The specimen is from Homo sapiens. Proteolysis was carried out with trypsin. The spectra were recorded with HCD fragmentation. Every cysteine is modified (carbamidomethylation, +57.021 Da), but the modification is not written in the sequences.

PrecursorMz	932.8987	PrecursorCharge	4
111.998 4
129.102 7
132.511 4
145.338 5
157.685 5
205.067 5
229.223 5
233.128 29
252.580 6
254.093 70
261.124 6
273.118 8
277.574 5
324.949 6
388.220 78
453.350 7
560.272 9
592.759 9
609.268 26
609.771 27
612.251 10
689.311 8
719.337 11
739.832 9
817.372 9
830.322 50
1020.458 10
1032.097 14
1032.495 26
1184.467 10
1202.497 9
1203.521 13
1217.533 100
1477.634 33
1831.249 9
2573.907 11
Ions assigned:
388.220	y4
560.272	y6 +GD
689.311	y7 +E
817.372	y8 +Q
1217.533	y12
609.268	y12++
1477.634	y14 +PY
719.337	b7
129.102	y1-H2O
233.128	PY-CO internal
261.124	PY internal
273.118	SGQ internal
609.771	y12++ 13C
Suggested sequence: KSM(ox)LDAGPDSWGSDAEQSTSGQPYPTSDQEGDPGSK
Confidence: 60%
Precursor neutral mass: 3727.566 Da